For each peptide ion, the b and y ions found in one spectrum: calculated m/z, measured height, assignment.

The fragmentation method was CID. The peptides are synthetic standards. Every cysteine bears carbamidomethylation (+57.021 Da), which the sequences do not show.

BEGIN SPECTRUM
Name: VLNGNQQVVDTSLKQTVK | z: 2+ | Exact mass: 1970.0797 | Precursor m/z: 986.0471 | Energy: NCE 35
327.20:25[b3] 347.23:87[y3] 384.22:37[b4] 475.29:200[y4] 498.27:87[b5] 510.29:37[y9++]
559.82:75[y10++] 603.38:150[y5] 609.36:112[y11++] 626.33:100[b6] 673.39:87[y12++] 716.47:125[y6]
737.42:187[y13++] 748.91:100[b14++] 754.38:87[b7] 794.44:137[y14++] 803.50:275[y7] 822.95:225[y15++]
853.45:200[b8] 863.46:100[b16++] 879.97:737[y16++] 904.55:999[y8] 912.99:112[b17++] 936.51:175[y17++]
952.52:162[b9] 1019.57:762[y9] 1067.55:225[b10] 1118.64:724[y10] 1168.60:37[b11] 1217.71:262[y11]
1345.77:200[y12] 1368.71:37[b13] 1473.83:62[y13] 1496.81:62[b14] 1624.87:62[b15] 1725.91:37[b16]
END SPECTRUM

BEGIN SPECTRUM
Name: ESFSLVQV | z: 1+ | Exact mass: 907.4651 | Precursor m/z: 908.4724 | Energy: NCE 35
345.21:65[y3] 364.15:39[b3] 458.30:26[y4] 545.33:65[y5] 564.27:246[b5] 663.33:999[b6]
692.40:104[y6] 791.39:688[b7]
END SPECTRUM

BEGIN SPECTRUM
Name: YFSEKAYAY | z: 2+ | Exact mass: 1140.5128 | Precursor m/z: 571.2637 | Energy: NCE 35
182.08:130[y1] 253.12:90[y2] 311.14:320[b2] 398.17:40[b3] 416.18:20[y3] 480.73:50[b8++]
487.22:20[y4] 527.21:30[b4] 615.31:40[y5] 655.31:20[b5] 726.35:40[b6] 744.36:50[y6]
831.39:999[y7] 889.41:190[b7] 960.45:480[b8] 978.46:30[y8]
END SPECTRUM

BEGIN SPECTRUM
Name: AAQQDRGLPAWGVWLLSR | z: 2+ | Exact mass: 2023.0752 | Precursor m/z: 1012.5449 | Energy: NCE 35
399.20:10[b4] 488.32:20[y4] 592.83:20[y10++] 597.80:20[b11++] 626.32:30[b12++] 649.37:10[y11++]
670.33:90[b6] 674.40:70[y5] 675.85:20[b13++] 677.89:10[y12++] 727.35:40[b7] 755.94:999[y13++]
768.89:40[b14++] 773.47:30[y6] 813.45:80[y14++] 825.43:30[b15++] 830.49:100[y7] 840.43:180[b8]
877.48:100[y15++] 881.97:50[b16++] 925.49:30[b17++] 937.48:50[b9] 941.51:60[y16++] 977.03:100[y17++]
1016.57:30[y8] 1087.60:40[y9] 1184.66:589[y10] 1194.60:80[b11] 1251.62:50[b12] 1297.74:80[y11]
1350.69:140[b13] 1354.76:270[y12] 1536.77:50[b14] 1649.85:50[b15] 1762.94:30[b16] 1849.97:60[b17]
END SPECTRUM

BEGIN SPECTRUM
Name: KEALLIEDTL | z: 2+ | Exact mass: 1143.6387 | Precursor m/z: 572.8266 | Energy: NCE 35
233.15:110[y2] 258.14:30[b2] 329.18:50[b3] 348.18:70[y3] 442.27:340[b4] 456.76:30[b8++]
477.22:549[y4] 507.28:639[b9++] 555.35:939[b5] 590.30:470[y5] 668.43:999[b6] 703.39:190[y6]
797.48:220[b7] 816.47:60[y7] 887.51:30[y8] 912.50:140[b8] 1013.55:200[b9]
END SPECTRUM

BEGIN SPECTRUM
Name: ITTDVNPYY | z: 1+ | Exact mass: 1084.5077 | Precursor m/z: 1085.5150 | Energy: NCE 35
316.19:20[b3] 345.14:80[y2] 431.21:50[b4] 442.20:420[y3] 530.28:90[b5] 556.24:699[y4]
644.33:999[b6] 655.31:60[y5] 741.38:100[b7] 770.34:40[y6] 871.38:200[y7] 904.44:619[b8]
972.43:20[y8]
END SPECTRUM

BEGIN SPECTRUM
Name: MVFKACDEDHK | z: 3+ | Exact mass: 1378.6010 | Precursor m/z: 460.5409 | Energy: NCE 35
231.12:170[b2] 284.17:110[y2] 378.18:10[b3] 437.67:20[y7++] 501.72:20[y8++] 528.24:30[y4]
548.73:80[b9++] 575.25:999[y9++] 577.32:10[b5] 617.26:60[b10++] 624.79:709[y10++] 874.34:30[y7]
END SPECTRUM